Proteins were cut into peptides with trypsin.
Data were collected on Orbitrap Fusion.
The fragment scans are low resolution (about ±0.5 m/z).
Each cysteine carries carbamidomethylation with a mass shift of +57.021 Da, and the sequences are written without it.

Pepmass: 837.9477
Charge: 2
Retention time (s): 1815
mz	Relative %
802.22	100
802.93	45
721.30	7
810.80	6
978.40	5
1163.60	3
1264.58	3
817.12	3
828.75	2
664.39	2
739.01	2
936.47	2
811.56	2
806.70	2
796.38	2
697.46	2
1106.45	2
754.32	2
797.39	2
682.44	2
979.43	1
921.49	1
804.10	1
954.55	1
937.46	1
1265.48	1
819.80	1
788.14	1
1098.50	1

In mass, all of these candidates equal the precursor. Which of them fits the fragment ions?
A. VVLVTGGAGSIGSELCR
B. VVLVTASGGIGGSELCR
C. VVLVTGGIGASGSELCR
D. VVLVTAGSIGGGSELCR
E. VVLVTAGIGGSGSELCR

Candidate A.

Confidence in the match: 99%
Peak annotations:
- 664.39: y5+
- 721.30: y6+
- 739.01: y15++
- 936.47: b11-H2O+
- 937.46: b11-H2O+ isotope
- 978.40: y9+
- 979.43: y9+ isotope
- 1163.60: y12+
- 1264.58: y13+
- 1265.48: y13+ isotope